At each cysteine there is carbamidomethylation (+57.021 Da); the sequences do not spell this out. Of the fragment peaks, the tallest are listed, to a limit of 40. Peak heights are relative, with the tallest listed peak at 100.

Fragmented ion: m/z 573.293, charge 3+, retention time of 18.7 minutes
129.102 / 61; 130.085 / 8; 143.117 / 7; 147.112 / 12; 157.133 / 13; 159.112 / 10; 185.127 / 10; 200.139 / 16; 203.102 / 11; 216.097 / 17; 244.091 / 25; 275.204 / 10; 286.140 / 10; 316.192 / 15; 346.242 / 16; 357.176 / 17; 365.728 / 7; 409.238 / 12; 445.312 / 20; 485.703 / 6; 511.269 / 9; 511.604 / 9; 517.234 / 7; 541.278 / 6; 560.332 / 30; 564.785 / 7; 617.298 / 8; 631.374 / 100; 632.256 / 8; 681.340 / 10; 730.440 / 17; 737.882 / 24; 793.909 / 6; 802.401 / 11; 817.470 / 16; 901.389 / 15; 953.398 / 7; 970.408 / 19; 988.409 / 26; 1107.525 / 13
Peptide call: NELKEDGDSVADVAKK, 99%
Modifications: none
Elemental formula: C71H120N20O29
Calculated monoisotopic mass: 1716.8530 Da
Intensity explained: 82%
Bond coverage: 12 of 15
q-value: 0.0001
Protein match: FACT complex subunit SSRP1-A (hmg-4, P41848)
Location: 572-587
Fragment annotation: 129.102 [y(1)-H2O] | 130.085 [y(1)-NH3] | 147.112 [y(1)] | 200.139 [int. AK] | 216.097 [a(2)] | 244.091 [b(2)] | 275.204 [y(2)] | 286.140 [int. VAD] | 316.192 [y(6) 2+] | 346.242 [y(3)] | 357.176 [b(3)] | 365.728 [y(7) 2+] | 409.238 [y(8) 2+] | 445.312 [y(4)] | 485.703 [b(9)-H2O 2+] | 560.332 [y(5)] | 617.298 [y(12) 2+] | 631.374 [y(6)] | 681.340 [y(13) 2+] | 730.440 [y(7)] | 737.882 [y(14) 2+] | 793.909 [y(15)-NH3 2+] | 802.401 [y(15) 2+] | 817.470 [y(8)] | 901.389 [b(8)] | 970.408 [b(9)-H2O] | 988.409 [b(9)]

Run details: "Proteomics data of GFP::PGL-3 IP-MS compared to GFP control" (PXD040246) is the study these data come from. In terms of species, the sample is from Caenorhabditis elegans. Recorded for this sample: material: embryos; treatment: heat stress (26 °C); extract: GFP-Trap immunoprecipitation. Proteins were digested with trypsin. For these measurements the instrument was Orbitrap Exploris 480 and fragmentation was done by HCD.